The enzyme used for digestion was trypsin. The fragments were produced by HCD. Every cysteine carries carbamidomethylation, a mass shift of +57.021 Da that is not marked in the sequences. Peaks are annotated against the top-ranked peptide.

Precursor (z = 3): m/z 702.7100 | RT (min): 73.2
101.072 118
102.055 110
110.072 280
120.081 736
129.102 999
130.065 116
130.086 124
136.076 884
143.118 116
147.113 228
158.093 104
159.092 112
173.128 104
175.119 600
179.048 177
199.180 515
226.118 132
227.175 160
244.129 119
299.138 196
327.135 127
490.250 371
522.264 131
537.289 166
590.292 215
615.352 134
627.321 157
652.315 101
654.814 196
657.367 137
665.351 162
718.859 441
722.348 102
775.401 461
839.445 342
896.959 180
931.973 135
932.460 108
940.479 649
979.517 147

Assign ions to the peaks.
y1 +R = 175.12; y4 +FAE = 522.26; y6 +AE = 722.35; y8^2+ +TR = 490.25; y10^2+ +AE = 590.29; y11^2+ +E = 654.81; y12^2+ +K = 718.86; y13^2+ +L = 775.40; y14^2+ +K = 839.45; y15^2+ +D = 896.96; y16^2+ +S = 940.48; y16^3+ = 627.32; b2 +LL = 227.18; y1-17 = 158.09; y16-17^2+ = 931.97; a2 = 199.18; int. DK = 244.13; E immonium = 102.06; F immonium = 120.08

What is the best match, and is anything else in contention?
LLSDKLKEAETRAEFAER, probability 0.99